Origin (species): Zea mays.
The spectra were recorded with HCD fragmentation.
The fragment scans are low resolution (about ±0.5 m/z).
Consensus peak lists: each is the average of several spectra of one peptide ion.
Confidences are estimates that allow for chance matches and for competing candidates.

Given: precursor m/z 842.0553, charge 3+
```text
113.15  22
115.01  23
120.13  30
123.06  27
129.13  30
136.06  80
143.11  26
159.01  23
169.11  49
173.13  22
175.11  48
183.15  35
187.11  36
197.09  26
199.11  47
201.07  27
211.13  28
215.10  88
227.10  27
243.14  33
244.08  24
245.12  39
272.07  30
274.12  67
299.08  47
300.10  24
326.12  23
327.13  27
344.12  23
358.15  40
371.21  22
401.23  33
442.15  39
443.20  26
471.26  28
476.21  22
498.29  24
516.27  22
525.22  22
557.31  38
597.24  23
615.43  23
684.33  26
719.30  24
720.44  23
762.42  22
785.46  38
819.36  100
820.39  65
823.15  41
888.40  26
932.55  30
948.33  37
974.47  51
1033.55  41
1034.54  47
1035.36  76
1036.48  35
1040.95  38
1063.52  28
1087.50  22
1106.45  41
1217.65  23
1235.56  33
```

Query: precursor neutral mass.
Take the m/z, subtract 1.00728, multiply what remains by 3, and you get 2523.144 Da.

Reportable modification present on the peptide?
No modification to report.

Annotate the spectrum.
175.11 is y1 | 274.12 is y2 | 476.21 is y4 | 719.30 is y6 | 948.33 is y8 | 1035.36 is y9 | 1106.45 is y10 | 1235.56 is y11 | 327.13 is b2 | 442.15 is b3 | 819.36 is b6 | 1063.52 is b8 | 371.21 is y3-18 | 525.22 is b4-18 | 299.08 is a2 | 888.40 is a7 | 120.13 is imm F | 136.06 is imm Y | 820.39 is b6 13C | 1036.48 is y9 13C

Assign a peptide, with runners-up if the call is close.
  YYDTYLPFLLEASNDENSDVR [99%]

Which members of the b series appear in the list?
b2, b3, b6 and b8.

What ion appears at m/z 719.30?
The ion at m/z 719.30 is y6, corresponding to the last 6 residues (ENSDVR), charge 1+.